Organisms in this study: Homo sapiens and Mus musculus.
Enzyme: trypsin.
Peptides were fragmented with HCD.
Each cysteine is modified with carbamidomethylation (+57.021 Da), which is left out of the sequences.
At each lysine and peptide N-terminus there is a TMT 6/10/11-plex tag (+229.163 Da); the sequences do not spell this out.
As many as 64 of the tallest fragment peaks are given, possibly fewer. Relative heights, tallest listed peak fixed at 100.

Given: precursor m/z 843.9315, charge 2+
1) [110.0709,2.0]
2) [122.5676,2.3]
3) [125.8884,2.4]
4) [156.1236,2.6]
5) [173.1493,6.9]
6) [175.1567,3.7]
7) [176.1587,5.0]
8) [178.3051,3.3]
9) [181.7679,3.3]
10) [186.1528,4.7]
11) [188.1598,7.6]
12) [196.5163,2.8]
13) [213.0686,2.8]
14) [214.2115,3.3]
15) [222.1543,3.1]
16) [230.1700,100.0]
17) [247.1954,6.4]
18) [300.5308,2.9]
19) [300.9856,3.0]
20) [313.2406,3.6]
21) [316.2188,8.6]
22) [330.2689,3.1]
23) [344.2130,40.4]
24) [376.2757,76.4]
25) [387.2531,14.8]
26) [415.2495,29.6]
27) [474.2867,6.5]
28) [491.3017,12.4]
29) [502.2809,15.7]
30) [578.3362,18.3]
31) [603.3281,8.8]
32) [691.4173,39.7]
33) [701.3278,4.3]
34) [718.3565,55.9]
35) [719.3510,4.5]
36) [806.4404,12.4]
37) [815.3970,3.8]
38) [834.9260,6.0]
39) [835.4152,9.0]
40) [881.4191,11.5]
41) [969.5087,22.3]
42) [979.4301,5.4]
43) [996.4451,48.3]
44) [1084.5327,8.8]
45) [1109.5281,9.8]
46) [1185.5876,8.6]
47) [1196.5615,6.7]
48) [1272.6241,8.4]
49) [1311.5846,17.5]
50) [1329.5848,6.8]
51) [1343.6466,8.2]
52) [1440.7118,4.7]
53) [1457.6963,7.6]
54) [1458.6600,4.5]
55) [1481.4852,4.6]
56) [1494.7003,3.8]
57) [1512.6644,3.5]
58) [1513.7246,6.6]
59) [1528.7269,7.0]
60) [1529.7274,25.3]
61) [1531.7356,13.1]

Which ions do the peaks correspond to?
376.2757 y1; 491.3017 y2; 578.3362 y3; 691.4173 y4; 806.4404 y5; 969.5087 y6; 1084.5327 y7; 1185.5876 y8; 1272.6241 y9; 1343.6466 y10; 344.2130 b1; 415.2495 b2; 502.2809 b3; 603.3281 b4; 718.3565 b5; 881.4191 b6; 996.4451 b7; 1109.5281 b8; 1196.5615 b9; 1311.5846 b10; 701.3278 b5-NH3; 316.2188 a1; 387.2531 a2; 474.2867 a3; 834.9260 precursor-H2O²⁺; 835.4152 precursor-NH3²⁺; 230.1700 cleaved tag

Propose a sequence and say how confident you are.
NASTDYDLSDK - high

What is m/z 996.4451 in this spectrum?
Peak at m/z 996.4451, assigned b7: the first 7 residues (NASTDYD), charge 1+.